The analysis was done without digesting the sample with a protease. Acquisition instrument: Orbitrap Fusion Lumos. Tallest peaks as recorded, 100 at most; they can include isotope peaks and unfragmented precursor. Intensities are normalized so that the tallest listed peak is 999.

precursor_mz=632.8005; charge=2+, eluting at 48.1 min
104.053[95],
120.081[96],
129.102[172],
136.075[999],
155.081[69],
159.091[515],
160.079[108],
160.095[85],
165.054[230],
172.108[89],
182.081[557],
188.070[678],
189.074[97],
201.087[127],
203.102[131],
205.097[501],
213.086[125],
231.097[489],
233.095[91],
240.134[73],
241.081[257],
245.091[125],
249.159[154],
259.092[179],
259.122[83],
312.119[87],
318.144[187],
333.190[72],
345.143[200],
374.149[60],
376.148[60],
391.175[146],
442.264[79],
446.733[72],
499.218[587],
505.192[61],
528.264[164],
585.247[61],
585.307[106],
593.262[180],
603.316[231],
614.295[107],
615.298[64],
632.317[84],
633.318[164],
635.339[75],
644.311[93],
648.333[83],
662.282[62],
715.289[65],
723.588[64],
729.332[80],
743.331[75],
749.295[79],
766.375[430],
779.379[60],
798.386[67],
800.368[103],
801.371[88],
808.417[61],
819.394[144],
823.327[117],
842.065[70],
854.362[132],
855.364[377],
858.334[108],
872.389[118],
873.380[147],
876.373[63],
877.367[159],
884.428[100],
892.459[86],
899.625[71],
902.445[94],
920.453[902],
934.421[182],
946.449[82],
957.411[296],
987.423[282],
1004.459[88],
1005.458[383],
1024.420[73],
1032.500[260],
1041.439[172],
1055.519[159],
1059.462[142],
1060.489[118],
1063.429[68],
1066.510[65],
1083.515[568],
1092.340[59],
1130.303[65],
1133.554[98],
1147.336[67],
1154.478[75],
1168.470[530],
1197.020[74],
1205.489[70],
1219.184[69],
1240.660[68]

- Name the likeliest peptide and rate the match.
  MTEKLYPGYY (secure, 99%)

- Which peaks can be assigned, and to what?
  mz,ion
104.053,Imm-M
136.075,Imm-Y
182.081,y1
205.097,a2
233.095,b2
318.144,int. YPG
345.143,y2
499.218,y4
585.307,b5-H2O
603.316,b5
662.282,y5
766.375,b6
892.459,a8
902.445,b8-H2O
920.453,b8
1032.500,y8
1055.519,a9
1083.515,b9
1133.554,y9

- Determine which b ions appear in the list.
  b2, b5, b6, b8 and b9.

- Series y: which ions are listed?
  y1, y2, y4, y5, y8 and y9.

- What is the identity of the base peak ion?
  m/z: 136.075 | Ion: Imm-Y | Description: the immonium ion of tyrosine